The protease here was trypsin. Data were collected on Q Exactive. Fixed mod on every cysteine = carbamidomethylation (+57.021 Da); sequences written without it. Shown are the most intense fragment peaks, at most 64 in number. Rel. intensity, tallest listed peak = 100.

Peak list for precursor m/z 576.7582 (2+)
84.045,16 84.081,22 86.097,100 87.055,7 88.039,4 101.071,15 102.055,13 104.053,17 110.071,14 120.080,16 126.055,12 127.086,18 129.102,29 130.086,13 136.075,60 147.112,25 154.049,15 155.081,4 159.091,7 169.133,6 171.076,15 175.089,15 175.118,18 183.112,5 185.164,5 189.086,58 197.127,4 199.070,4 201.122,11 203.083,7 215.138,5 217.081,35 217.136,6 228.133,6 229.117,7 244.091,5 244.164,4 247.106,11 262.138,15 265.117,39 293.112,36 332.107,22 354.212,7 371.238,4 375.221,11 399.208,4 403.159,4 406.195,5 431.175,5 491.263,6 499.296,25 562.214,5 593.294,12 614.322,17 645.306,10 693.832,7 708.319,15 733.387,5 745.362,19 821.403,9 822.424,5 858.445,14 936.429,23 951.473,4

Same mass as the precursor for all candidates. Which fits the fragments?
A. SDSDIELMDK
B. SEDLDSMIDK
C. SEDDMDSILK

Selected: B, SEDLDSMIDK. How many b and y ions does each candidate match? 2 for A, 9 for B and 5 for C.

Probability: 0.99
Interpreted peaks: immonium E-H2O 84.045 | immonium K-NH3 84.081 | immonium L/I 86.097 | immonium D 88.039 | immonium E 102.055 | immonium M 104.053 | y1-H2O 129.102 | y1-NH3 130.086 | y1 147.112 | a2 189.086 | b2-H2O 199.070 | b2 217.081 | y2 262.138 | b3 332.107 | y3 375.221 | internal-DLDS 431.175 | y5 593.294 | y6 708.319 | y7 821.403 | y8 936.429
Probably co-isolated: YEIMDGAPVR (2+), giving y1 175.118 | b2 293.112 | y3 371.238 | b3 406.195 | y5 499.296 | y6 614.322 | y7 745.362 | y8 858.445